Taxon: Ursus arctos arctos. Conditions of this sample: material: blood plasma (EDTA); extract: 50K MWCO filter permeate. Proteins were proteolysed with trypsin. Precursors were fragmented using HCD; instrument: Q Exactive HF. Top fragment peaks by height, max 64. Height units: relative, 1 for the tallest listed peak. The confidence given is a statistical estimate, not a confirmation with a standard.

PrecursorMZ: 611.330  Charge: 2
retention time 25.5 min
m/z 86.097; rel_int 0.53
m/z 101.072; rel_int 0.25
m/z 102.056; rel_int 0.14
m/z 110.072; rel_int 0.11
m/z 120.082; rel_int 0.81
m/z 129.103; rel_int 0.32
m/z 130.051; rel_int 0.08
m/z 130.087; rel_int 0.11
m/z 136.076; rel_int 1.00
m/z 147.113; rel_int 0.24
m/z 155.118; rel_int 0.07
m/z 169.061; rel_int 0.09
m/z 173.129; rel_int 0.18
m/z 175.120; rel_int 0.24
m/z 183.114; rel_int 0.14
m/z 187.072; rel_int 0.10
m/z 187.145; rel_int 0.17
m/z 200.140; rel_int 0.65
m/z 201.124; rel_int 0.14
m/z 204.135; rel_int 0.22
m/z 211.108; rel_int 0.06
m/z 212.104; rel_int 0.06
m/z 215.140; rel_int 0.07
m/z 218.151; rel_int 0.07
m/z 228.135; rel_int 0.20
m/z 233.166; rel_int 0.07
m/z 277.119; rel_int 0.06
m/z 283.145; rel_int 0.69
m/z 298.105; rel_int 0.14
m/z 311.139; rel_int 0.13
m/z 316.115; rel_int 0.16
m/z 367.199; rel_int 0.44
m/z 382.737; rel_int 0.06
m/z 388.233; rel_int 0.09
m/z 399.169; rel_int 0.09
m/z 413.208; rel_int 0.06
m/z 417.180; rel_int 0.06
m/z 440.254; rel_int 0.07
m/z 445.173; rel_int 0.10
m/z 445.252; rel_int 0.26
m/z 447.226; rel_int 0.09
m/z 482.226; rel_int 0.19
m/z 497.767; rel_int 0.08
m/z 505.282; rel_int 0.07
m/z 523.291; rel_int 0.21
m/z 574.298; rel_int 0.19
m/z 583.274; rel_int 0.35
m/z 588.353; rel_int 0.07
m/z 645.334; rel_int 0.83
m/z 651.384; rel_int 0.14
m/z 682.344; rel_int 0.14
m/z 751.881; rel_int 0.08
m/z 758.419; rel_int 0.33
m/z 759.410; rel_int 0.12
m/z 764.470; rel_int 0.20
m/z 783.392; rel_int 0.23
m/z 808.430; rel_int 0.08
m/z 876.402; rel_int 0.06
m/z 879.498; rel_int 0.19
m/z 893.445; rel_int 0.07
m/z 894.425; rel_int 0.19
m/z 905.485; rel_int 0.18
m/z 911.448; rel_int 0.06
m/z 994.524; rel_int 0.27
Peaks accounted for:
y1 147.113
y2 218.151
y5 523.291
y6 651.384
y7 764.470
y7²⁺ 382.737
y8 879.498
y8²⁺ 440.254
y9 994.524
y9²⁺ 497.767
b2 228.135
y1-H2O 129.103
y1-NH3 130.087
y2-NH3 201.124
y5-H2O 505.282
b2-NH3 211.108
b6-NH3 682.344
a2 200.140
imm(L/I) 86.097
imm(F) 120.082
Best hit: NLDN[+0.9840]LKGTFAK
Reliability: 99%
Also possible: none
Formula: C54H88N14O18 | Monoisotopic mass: 1220.6401 Da | Matched intensity: 35% | Measured neutral mass: 1220.645 Da | Order not fixed by the main ion series: N1-L2, G7-F9